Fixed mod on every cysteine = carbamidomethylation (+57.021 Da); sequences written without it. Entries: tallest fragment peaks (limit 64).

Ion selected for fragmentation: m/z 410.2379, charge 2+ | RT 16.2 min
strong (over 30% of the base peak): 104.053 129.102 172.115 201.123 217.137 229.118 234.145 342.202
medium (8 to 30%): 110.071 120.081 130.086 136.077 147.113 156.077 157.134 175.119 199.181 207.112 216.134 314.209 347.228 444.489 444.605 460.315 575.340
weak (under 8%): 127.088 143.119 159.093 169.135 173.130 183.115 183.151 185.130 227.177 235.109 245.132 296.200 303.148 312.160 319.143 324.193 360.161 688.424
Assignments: 147.113 = y1+; 234.145 = y2+; 347.228 = y3+; 460.315 = y4+; 575.340 = y5+; 688.424 = y6+; 245.132 = b2+; 360.161 = b3+; 129.102 = y1-H2O+; 130.086 = y1-NH3+; 216.134 = y2-H2O+; 217.137 = a2+; 173.130 = internal IS-CO; 183.115 = internal IS-H2O; 199.181 = internal LI-CO; 201.123 = internal IS; 227.177 = internal LI; 229.118 = internal LD; 314.209 = internal LIS; 342.202 = internal LDL; 104.053 = imm. M
Proposed sequence: MLDLISK
Estimated confidence: confident, 99%
Runners-up: n/a
Modifications: none
Error: +5.0 ppm
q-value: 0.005
Observed mass: 818.461 Da

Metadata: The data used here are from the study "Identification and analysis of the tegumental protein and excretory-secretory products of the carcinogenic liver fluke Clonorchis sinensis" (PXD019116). Species listed for the study: Rattus norvegicus and Clonorchis sinensis. The sample: time: adult stage. Proteins were cut into peptides with trypsin. Spectrometer: LTQ Orbitrap Elite.